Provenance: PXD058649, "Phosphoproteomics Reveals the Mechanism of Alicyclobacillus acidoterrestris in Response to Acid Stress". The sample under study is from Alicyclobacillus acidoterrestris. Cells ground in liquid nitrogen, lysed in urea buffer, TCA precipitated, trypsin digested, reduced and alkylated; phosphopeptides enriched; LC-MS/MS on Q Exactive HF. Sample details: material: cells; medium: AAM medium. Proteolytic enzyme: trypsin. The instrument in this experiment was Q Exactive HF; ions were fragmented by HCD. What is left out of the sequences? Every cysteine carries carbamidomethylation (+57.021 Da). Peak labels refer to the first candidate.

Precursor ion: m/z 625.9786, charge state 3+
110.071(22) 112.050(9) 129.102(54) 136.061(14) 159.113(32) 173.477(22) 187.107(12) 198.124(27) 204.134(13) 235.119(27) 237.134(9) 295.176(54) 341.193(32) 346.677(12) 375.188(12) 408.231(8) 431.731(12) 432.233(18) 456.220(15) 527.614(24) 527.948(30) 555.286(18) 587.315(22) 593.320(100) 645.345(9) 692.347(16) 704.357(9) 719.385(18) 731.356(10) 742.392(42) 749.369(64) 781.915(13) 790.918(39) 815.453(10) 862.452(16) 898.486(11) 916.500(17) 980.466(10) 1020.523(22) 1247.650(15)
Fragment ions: 110.071 is H immonium; 129.102 is y1-H2O; 187.107 is y2-NH3; 198.124 is b2-H3PO4; 204.134 is y2; 235.119 is int(PH); 237.134 is int(HV); 295.176 is b3-H3PO4; 341.193 is y3; 346.677 is y6^2+; 375.188 is y7^2+; 408.231 is b8-H3PO4^2+; 431.731 is y8^2+; 432.233 is b4-H3PO4; 456.220 is y4; 527.614 is y15^3+; 527.948 is y15^3+ iso1; 555.286 is y5; 593.320 is precursor-H3PO4^3+; 645.345 is b6-H3PO4; 692.347 is y6; 719.385 is b14-H3PO4^2+; 731.356 is y7-H2O; 742.392 is y14^2+; 749.369 is y7; 781.915 is y15-H2O^2+; 790.918 is y15^2+; 815.453 is b8-H3PO4; 862.452 is y8; 916.500 is b9-H3PO4; 1020.523 is y10; 1247.650 is y12
Likeliest peptide: S(ph)KPHVNIGTIGHVDHGK (confidence 99%)
PTMs: phosphorylation on S1
Monoisotopic mass: 1874.9152 Da
Share of listed intensity explained: 86%
Bonds covered: 11 of 16
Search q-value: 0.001
Species: Alicyclobacillus acidoterrestris
Observed mass: 1874.914 Da
Order taken from the database: S1-K2, H4-V5, N6-I7, G8-T9, G16-K17